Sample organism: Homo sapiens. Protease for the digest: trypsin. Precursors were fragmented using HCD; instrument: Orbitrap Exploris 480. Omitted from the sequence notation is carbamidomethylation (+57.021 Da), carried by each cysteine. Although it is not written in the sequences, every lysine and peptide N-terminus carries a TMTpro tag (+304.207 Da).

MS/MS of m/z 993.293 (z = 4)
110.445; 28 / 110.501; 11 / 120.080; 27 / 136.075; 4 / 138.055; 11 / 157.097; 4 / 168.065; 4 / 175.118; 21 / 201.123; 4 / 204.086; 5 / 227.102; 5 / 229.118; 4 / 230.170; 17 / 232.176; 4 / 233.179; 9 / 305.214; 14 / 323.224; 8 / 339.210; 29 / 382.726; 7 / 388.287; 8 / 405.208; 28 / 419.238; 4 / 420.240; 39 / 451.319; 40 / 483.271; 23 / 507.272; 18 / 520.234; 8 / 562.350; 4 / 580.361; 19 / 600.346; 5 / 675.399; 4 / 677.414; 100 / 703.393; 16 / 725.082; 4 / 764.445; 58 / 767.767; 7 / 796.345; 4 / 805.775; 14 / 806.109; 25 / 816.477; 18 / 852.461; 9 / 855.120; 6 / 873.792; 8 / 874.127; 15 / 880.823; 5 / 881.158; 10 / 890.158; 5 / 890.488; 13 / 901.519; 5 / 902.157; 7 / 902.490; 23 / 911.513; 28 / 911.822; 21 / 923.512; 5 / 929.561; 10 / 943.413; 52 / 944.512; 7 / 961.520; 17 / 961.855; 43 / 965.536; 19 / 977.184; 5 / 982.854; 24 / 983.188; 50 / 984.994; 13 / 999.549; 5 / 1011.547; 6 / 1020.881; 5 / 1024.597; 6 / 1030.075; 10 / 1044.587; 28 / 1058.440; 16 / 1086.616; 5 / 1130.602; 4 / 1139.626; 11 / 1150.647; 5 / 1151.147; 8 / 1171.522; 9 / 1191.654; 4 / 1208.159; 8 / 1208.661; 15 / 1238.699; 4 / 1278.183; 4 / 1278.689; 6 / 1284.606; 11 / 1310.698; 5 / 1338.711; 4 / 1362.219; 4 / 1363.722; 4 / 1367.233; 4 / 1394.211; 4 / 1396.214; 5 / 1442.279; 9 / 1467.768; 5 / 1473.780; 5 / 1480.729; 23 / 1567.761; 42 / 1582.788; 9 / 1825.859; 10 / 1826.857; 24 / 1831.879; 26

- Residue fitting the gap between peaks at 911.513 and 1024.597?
  The difference is 113.084, which corresponds to leucine or isoleucine (L/I), residue mass 113.084.

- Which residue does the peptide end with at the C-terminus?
  That is lysine (K).

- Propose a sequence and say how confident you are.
  FRIEDGFSLKEQLQDM(ox)GLVDLFSPEK (99%)

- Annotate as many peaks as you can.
  120.08 → F immonium
305.21 → intact tag
339.21 → y3^2
382.73 → y4^2
451.32 → y1
483.27 → b5^2
562.35 → y2-H2O
580.36 → y2
677.41 → y3
764.45 → y4
805.78 → b15^3
806.11 → b15^3+i
873.79 → b17^3
874.13 → b17^3+i
901.52 → b10^2
911.51 → y5
944.51 → b19^3
965.54 → b5
982.85 → b20^3
983.19 → b20^3+i
1024.60 → y6
1030.08 → b12^2
1086.62 → b13^2
1139.63 → y7
1150.65 → b14^2
1151.15 → b14^2+i
1208.16 → b15^2
1208.66 → b15^2+i
1238.70 → y8
1473.78 → b20^2

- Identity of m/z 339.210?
  m/z 339.210 is labelled y3^2, which refers to the last 3 residues (PEK), charge 2+.

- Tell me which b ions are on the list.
  b5, b10, b12, b13, b14, b15, b17, b19 and b20.

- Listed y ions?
  y1, y2, y3, y4, y5, y6, y7 and y8.